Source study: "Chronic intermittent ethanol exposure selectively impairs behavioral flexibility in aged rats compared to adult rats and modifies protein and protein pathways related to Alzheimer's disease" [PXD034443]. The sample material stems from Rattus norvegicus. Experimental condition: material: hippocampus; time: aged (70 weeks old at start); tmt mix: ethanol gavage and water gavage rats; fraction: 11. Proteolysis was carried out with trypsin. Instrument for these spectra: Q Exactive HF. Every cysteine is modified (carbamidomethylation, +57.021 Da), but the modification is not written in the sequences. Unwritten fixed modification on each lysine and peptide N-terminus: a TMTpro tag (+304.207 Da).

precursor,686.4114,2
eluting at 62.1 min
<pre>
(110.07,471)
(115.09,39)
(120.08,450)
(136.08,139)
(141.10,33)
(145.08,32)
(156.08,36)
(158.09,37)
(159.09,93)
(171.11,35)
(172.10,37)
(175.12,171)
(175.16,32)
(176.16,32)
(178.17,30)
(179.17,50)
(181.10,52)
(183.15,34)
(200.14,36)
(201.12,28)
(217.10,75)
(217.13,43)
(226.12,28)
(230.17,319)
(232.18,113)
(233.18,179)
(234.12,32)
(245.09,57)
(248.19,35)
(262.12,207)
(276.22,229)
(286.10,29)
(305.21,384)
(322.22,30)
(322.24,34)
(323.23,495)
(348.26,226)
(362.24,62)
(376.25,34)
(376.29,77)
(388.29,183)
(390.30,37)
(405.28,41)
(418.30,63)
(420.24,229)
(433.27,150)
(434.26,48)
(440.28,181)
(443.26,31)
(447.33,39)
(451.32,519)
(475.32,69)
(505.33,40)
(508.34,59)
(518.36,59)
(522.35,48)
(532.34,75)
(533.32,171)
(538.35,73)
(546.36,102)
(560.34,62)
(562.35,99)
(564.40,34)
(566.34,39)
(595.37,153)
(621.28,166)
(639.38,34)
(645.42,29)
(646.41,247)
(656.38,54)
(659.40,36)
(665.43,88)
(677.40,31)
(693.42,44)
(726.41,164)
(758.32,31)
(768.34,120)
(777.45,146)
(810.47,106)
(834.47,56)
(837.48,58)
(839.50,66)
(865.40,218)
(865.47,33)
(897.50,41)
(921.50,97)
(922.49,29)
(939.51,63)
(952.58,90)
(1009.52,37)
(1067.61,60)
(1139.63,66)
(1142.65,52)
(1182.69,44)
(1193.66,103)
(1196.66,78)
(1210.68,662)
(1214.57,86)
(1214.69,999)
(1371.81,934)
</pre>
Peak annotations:
1371.81  prec
451.32  y1
305.21  whole tag
646.41  b3
420.24  b1
533.32  b2
726.41  y4
595.37  y3
777.45  b4
921.50  b6
952.58  y6
538.35  y2
839.50  y5
834.47  b5
505.33  a2
677.40  prec-H2O^2
Top hit: DLLMGSK
Chance of being right: 99%
Calculated monoisotopic mass: 1370.8089 Da; Error: -0.5 ppm; Intensity explained: 28%; Bond coverage: 6 of 6; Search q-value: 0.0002; From protein: Choline dehydrogenase, mitochondrial (Chdh, Q6UPE0); Location: 81-87; Order not fixed by the main ion series: none